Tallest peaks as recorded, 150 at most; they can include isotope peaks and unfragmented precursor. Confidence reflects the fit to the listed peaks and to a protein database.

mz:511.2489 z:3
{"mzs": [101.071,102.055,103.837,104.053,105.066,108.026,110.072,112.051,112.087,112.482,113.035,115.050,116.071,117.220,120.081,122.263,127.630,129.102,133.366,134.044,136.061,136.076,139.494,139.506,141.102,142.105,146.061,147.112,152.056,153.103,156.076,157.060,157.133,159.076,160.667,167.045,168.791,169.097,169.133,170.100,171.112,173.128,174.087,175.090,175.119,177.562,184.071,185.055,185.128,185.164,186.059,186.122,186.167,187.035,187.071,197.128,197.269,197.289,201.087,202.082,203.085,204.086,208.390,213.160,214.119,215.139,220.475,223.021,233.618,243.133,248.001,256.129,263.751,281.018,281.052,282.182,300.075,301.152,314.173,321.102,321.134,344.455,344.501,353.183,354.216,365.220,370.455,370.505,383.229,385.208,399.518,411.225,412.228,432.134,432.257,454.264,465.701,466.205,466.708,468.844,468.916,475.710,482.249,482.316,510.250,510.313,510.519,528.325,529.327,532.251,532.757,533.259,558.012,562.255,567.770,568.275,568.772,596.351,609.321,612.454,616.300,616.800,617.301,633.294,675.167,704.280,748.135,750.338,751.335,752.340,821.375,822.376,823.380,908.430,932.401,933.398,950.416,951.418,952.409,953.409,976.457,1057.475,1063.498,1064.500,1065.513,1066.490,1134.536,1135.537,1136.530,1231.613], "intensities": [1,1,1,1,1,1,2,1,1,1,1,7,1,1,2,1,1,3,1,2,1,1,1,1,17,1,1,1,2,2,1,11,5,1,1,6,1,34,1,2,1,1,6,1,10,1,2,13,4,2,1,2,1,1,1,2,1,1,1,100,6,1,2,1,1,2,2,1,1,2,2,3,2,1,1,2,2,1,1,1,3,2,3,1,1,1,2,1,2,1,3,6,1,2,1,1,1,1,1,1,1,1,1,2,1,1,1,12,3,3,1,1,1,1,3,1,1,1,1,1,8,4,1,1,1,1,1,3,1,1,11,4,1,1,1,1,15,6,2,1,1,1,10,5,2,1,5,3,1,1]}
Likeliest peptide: SNVPALEAC[Cysteinyl]PQKR
Probability correct: 90%
Calculated monoisotopic mass: 1530.7283 Da
Matched intensity: 72%
Bonds covered: 9 of 12
Protein: Small ribosomal subunit protein uS12 (rpsL, P0A7S5)
Residues: 19-31
Precursor neutral mass: 1530.725 Da
Explained peaks: imm(Q) (101.071); imm(E) (102.055); imm(R-NH3) (112.087); int PA-CO (141.102); int PA-CO isotope (142.105); int AL-CO (157.133); int PA (169.097); int VP-CO (169.133); int PA isotope (170.100); a2 (174.087); a2 isotope (175.090); y1 (175.119); b2-H2O (184.071); b2-NH3 (185.055); int AL (185.128); b2-NH3 isotope (186.059); int NV-CO (186.122); int VP (197.128); int EA (201.087); b2 (202.082); b2 isotope (203.085); b2 2nd isotope (204.086); int NV (214.119); int LE-CO (215.139); int LE (243.133); int PAL (282.182); b3 (301.152); int ALE (314.173); int PQK (354.216); int ALEA (385.208); int PALE (411.225); int PALE isotope (412.228); y7 2+ (475.710); y4-H2O (510.313); y4 (528.325); y4 isotope (529.327); y8 2+ (532.251); y8 2+ isotope (532.757); y8 2+ 2nd isotope (533.259); y9 2+ (567.770); y9 2+ isotope (568.275); y9 2+ 2nd isotope (568.772); y10 2+ (616.300); y10 2+ isotope (616.800); y10 2+ 2nd isotope (617.301); y5 (750.338); y5 isotope (751.335); y5 2nd isotope (752.340); y6 (821.375); y6 isotope (822.376); y6 2nd isotope (823.380); y7-H2O (932.401); y7-H2O isotope (933.398); y7 (950.416); y7 isotope (951.418); y8 (1063.498); y8 isotope (1064.500); y9 (1134.536); y9 isotope (1135.537)

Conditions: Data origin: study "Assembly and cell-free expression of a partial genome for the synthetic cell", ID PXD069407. Conditions of this sample: material: cell-free expression reaction (PURE system); time: 16 h at 37 °C; extract: tryptic digest. Proteins were proteolysed with trypsin. Tandem mass spectra were obtained on Q Exactive.